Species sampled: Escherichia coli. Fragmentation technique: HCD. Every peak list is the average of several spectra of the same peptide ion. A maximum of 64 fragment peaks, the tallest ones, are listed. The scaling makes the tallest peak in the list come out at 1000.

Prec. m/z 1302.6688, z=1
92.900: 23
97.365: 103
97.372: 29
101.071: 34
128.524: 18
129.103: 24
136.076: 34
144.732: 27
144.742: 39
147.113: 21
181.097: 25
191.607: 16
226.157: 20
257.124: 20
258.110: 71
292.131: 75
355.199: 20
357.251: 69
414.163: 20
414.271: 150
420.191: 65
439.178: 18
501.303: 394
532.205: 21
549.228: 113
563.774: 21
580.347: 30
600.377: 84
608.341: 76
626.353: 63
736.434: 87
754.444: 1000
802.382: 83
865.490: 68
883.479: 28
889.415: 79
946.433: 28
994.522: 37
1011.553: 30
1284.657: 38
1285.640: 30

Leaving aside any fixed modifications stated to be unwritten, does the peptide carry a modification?
No, none.

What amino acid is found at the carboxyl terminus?
It is lysine (K).

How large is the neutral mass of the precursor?
M = (m/z − 1.00728) × 1 = 1301.662 Da.

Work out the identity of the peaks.
y1+: 147.113
y3+: 357.251
y4+: 414.271
y5+: 501.303
y6+: 600.377
y8+: 754.444
y9+: 883.479
y10+: 1011.553
b2+: 292.131
b3+: 420.191
b4+: 549.228
b7+: 802.382
b8+: 889.415
b9+: 946.433
y1-H2O+: 129.103
y8-H2O+: 736.434
y9-H2O+: 865.490
y10-NH3+: 994.522
precursor-H2O+: 1284.657
precursor-NH3+: 1285.640
internal-QQ: 257.124
internal-QE: 258.110
internal-SGPL: 355.199
Imm-Q: 101.071
Imm-Y: 136.076

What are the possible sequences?
YQQEPGVSGPLK 0.99